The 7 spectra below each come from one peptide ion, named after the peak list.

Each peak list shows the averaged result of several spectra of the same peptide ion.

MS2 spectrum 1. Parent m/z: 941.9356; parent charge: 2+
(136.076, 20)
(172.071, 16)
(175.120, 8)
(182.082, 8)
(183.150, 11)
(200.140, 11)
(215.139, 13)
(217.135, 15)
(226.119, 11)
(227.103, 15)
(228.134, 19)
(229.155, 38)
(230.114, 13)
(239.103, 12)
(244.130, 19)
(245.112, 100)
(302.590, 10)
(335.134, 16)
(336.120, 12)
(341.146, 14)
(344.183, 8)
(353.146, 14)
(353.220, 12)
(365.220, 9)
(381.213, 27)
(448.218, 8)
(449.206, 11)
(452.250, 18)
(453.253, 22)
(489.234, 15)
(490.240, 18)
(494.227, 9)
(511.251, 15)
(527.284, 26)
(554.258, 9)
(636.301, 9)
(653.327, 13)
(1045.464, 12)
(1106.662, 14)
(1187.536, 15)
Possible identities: {"AAPENAVANAYDMVINGY": "90%"}
Identified fragments:
- Y immonium, 136.076
- y1+, 182.082
- y2+, 239.103
- y3-H2O+, 335.134
- y3-NH3+, 336.120
- PEN internal, 341.146
- y3+, 353.146
- y4-H2O+, 448.218
- y4-NH3+, 449.206
- PENAV internal, 511.251
- b6+, 554.258
- b7-NH3+, 636.301
- b7+, 653.327
- y9+, 1045.464
- b12+, 1187.536

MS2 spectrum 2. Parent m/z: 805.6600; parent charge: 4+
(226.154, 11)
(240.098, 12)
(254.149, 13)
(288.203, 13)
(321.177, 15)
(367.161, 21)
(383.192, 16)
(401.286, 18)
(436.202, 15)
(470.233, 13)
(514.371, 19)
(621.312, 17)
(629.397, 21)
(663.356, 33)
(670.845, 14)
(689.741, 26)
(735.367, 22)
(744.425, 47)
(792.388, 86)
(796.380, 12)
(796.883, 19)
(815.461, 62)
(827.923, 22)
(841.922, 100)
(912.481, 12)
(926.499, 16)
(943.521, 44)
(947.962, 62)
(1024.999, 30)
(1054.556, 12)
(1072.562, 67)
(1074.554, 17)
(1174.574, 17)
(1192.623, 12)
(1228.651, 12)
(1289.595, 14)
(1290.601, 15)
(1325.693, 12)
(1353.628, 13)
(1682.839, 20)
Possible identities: {"ALTYHGPHHVQVENVPDPGVEQADDIILR": "99%"}
Identified fragments:
- PGV internal, 254.149
- y2+, 288.203
- PDPG internal, 367.161
- PGVE internal, 383.192
- y3+, 401.286
- y4+, 514.371
- b11++, 621.312
- y5+, 629.397
- y12++, 663.356
- b12++, 670.845
- b13++, 735.367
- y6+, 744.425
- b14++, 792.388
- y7+, 815.461
- b15++, 841.922
- y8-NH3+, 926.499
- y8+, 943.521
- b17++, 947.962
- b19++, 1024.999
- y9-H2O+, 1054.556
- y9+, 1072.562
- y11+, 1228.651
- y12+, 1325.693
- b25++, 1353.628
- b15+, 1682.839

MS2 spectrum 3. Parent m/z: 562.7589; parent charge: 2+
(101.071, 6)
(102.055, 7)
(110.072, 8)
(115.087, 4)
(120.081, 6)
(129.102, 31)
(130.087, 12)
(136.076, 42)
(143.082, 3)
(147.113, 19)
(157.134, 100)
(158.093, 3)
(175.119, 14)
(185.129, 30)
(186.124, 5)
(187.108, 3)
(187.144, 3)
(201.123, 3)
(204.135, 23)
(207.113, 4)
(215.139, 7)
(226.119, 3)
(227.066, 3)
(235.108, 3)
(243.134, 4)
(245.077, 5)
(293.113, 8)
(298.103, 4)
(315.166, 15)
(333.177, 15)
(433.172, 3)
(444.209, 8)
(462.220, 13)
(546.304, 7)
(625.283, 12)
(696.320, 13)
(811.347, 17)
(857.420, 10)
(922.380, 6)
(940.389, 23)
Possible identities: {"ALEDAYEEGK": "99%"}
Identified fragments:
- E immonium, 102.055
- y1-H2O+, 129.102
- y1-NH3+, 130.087
- Y immonium, 136.076
- y1+, 147.113
- a2+, 157.134
- b2+, 185.129
- y2-H2O+, 186.124
- y2-NH3+, 187.108
- y2+, 204.135
- AY-CO internal, 207.113
- LE-CO internal, 215.139
- ED-H2O internal, 227.066
- AY internal, 235.108
- LE internal, 243.134
- ED internal, 245.077
- YE internal, 293.113
- y3-H2O+, 315.166
- y3+, 333.177
- y4-H2O+, 444.209
- y4+, 462.220
- y5+, 625.283
- y6+, 696.320
- y7+, 811.347
- y8-H2O+, 922.380
- y8+, 940.389

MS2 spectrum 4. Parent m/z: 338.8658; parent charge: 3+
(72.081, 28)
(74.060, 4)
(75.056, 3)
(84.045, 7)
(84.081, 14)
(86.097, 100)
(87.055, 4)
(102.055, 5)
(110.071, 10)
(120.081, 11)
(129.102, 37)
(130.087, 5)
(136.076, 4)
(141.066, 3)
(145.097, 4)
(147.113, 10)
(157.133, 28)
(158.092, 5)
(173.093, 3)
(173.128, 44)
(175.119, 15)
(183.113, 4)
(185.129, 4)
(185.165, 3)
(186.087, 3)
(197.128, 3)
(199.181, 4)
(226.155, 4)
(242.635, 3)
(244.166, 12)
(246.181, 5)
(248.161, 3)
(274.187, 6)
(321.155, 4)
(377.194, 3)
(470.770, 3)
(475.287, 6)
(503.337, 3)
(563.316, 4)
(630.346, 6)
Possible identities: {"AISLEEKPK": "99%"}
Identified fragments:
- y1++, 74.060
- E-H2O immonium, 84.045
- K-NH3 immonium, 84.081
- L/I immonium, 86.097
- E immonium, 102.055
- y1-H2O+, 129.102
- y1-NH3+, 130.087
- y1+, 147.113
- a2+, 157.133
- b2+, 185.129
- y2-H2O+, 226.155
- y2+, 244.166
- y5+, 630.346

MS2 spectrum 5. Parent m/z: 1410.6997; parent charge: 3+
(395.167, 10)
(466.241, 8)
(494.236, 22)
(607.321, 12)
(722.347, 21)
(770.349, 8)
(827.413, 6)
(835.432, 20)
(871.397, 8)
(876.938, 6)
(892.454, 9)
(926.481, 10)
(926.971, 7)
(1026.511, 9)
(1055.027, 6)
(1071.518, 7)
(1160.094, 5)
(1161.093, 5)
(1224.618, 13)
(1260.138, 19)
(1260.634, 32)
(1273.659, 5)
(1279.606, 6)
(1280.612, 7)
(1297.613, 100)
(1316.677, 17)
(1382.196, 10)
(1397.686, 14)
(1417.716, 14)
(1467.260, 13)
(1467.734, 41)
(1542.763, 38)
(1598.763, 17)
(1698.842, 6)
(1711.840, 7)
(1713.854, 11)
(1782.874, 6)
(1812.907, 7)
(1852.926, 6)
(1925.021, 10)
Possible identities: {"AADHVIDIGPGAGVHGGEVVAEGPLEAIMAVPESLTGQYMSGK": "99%"}
Identified fragments:
- b4+, 395.167
- a5+, 466.241
- b5+, 494.236
- b6+, 607.321
- b7+, 722.347
- y7+, 770.349
- b18++, 827.413
- b8+, 835.432
- y8+, 871.397
- b19++, 876.938
- b9+, 892.454
- b20++, 926.481
- b20++ iso1, 926.971
- b22++, 1026.511
- b23++, 1055.027
- y10+, 1071.518
- b25++, 1160.094
- b26++, 1224.618
- b27++, 1260.138
- b27++ iso1, 1260.634
- b14+, 1273.659
- y12-H2O+, 1279.606
- y12-H2O+ iso1, 1280.612
- y12+, 1297.613
- b28++, 1316.677
- b29++, 1382.196
- b30++, 1417.716
- b31++, 1467.260
- b16+, 1467.734
- y15+, 1598.763
- y16+, 1711.840
- y17+, 1782.874

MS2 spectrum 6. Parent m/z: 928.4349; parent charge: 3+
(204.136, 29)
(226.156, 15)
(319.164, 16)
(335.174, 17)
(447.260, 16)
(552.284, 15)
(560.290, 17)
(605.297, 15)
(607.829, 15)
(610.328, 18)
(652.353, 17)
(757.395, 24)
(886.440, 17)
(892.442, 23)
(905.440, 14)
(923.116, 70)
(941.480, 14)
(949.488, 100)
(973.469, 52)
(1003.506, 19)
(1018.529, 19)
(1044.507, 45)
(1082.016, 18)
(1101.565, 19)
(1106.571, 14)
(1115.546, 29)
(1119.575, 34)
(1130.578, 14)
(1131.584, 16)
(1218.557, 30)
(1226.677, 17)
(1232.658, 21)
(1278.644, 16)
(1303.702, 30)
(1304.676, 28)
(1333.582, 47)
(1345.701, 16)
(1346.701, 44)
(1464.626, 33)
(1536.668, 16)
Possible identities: {"AAGYELGKDITLAM(+15.99)DCAASEFYKDGK": "99%"}
Identified fragments:
- y2+, 204.136
- y3+, 319.164
- y4+, 447.260
- b11++, 560.290
- b6+, 605.297
- b12-H2O++, 607.829
- y5+, 610.328
- b13++, 652.353
- y6+, 757.395
- y7+, 886.440
- b9+, 905.440
- y8+, 973.469
- b10+, 1018.529
- y9+, 1044.507
- b11-H2O+, 1101.565
- y10+, 1115.546
- b11+, 1119.575
- y11+, 1218.557
- b12+, 1232.658
- b13+, 1303.702
- y12+, 1333.582

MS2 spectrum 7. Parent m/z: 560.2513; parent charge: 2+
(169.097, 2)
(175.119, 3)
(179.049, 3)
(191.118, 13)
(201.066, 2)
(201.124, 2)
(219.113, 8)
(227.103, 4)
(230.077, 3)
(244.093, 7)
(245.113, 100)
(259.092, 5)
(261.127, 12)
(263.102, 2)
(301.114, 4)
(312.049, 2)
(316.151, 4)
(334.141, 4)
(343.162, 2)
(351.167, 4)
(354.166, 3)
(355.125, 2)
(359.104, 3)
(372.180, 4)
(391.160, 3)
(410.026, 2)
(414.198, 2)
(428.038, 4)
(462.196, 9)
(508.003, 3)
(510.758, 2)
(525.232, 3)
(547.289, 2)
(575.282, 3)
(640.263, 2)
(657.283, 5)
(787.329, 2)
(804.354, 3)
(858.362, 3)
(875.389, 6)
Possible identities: {"AFDQIDNAPE": "99%"}
Identified fragments:
- AP internal, 169.097
- a2+, 191.118
- b2+, 219.113
- y2-H2O+, 227.103
- DN internal, 230.077
- DQ internal, 244.093
- y2+, 245.113
- FD internal, 263.102
- DNA internal, 301.114
- y3+, 316.151
- b3+, 334.141
- IDN internal, 343.162
- FDQ internal, 391.160
- IDNA internal, 414.198
- b4+, 462.196
- a5+, 547.289
- b5+, 575.282
- b7-NH3+, 787.329
- b7+, 804.354
- b8-NH3+, 858.362
- b8+, 875.389

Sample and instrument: The material is from Escherichia coli. Peptide fragmentation: HCD.